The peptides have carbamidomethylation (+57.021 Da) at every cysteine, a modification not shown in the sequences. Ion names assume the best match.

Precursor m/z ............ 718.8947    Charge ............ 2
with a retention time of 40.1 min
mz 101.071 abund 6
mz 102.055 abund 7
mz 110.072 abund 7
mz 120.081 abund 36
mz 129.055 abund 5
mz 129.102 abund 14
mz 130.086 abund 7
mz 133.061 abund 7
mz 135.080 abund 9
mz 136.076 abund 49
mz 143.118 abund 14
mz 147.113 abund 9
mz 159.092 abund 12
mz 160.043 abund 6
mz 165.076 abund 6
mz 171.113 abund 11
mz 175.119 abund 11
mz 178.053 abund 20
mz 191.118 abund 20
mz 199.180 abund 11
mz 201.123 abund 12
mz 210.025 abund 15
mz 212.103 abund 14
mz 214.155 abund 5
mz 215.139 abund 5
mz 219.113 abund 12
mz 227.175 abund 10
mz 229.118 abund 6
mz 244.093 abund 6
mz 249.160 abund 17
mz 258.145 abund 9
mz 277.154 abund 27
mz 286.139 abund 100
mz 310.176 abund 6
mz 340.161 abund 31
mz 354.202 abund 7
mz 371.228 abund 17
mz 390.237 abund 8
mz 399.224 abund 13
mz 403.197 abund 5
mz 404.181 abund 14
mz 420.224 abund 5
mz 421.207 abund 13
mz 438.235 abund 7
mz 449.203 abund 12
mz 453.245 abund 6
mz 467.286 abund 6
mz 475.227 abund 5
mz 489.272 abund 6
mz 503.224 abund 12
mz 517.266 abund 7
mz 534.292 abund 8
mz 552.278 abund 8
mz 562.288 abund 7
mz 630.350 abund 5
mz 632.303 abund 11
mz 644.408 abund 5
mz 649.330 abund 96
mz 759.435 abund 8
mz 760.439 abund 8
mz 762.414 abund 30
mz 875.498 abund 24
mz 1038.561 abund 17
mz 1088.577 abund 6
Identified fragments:
101.071 → immonium Q
129.102 → y1-H2O
130.086 → y1-NH3
136.076 → immonium Y
143.118 → a2
147.113 → y1
171.113 → b2
199.180 → int(LL-CO)
201.123 → int(DL-CO)
212.103 → int(PN)
227.175 → int(LL)
229.118 → int(DL)
249.160 → int(LY-CO)
258.145 → a3
277.154 → int(LY)
286.139 → b3
310.176 → y2
340.161 → int(PNQ)
371.228 → a4
390.237 → int(LYL)
399.224 → b4
420.224 → y3-H2O
421.207 → y3-NH3
438.235 → y3
449.203 → int(GDLY)
453.245 → int(LPNQ)
503.224 → int(PNQY)
534.292 → a5
552.278 → y4
562.288 → b5
632.303 → y5-NH3
649.330 → y5
762.414 → y6
875.498 → y7
1038.561 → y8
Best candidate: LGDLYLLPNQYK
Match probability: 0.99
Modified residues: none; Calculated monoisotopic mass: 1435.7711 Da; Precursor mass error: +2.6 ppm; Bonds covered: 10 of 11; Observed mass: 1435.775 Da

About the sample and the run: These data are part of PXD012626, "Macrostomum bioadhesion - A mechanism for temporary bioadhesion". Sampled organism(s): Macrostomum lignano. The sample: strain: DV1; material: adhesive footprints. Peptides were produced with trypsin as the protease. The spectra come from Q Exactive, and fragmentation was by HCD.